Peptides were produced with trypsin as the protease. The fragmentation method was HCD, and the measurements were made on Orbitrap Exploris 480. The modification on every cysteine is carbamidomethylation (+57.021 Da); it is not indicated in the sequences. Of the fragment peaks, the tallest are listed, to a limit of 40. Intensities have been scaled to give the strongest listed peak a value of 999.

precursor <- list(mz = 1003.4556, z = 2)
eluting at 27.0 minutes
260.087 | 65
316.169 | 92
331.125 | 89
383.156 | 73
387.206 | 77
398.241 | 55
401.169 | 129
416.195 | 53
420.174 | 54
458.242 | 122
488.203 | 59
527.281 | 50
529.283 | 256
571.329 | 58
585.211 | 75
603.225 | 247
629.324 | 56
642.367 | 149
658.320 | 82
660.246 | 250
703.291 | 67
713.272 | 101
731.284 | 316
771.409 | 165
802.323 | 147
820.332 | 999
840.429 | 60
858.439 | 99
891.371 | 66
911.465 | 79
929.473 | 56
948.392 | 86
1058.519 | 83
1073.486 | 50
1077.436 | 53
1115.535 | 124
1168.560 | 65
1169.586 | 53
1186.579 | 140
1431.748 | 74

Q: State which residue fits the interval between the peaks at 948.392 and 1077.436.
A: For a gap of 129.044, the match is glutamate (E), with residue mass 129.043.

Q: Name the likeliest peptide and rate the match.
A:
#1 MLAAAALESAEGAPSSESDGAA (0.99)

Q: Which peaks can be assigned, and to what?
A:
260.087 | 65 int(SDG)
316.169 | 92 b3
331.125 | 89 int(SDGA)
383.156 | 73 n/a
387.206 | 77 b4
398.241 | 55 n/a
401.169 | 129 int(PSSE)
416.195 | 53 n/a
420.174 | 54 y5
458.242 | 122 b5
488.203 | 59 int(PSSES)
527.281 | 50 n/a
529.283 | 256 b6
571.329 | 58 n/a
585.211 | 75 n/a
603.225 | 247 int(PSSESD)
629.324 | 56 n/a
642.367 | 149 b7
658.320 | 82 n/a
660.246 | 250 n/a
703.291 | 67 n/a
713.272 | 101 n/a
731.284 | 316 n/a
771.409 | 165 b8
802.323 | 147 y9-18
820.332 | 999 y9
840.429 | 60 b9-18
858.439 | 99 b9
891.371 | 66 y10
911.465 | 79 b10-18
929.473 | 56 b10
948.392 | 86 y11
1058.519 | 83 b11
1073.486 | 50 n/a
1077.436 | 53 y12
1115.535 | 124 b12
1168.560 | 65 b13-18
1169.586 | 53 n/a
1186.579 | 140 b13
1431.748 | 74 n/a

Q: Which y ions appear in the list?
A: y5, y9, y10, y11 and y12.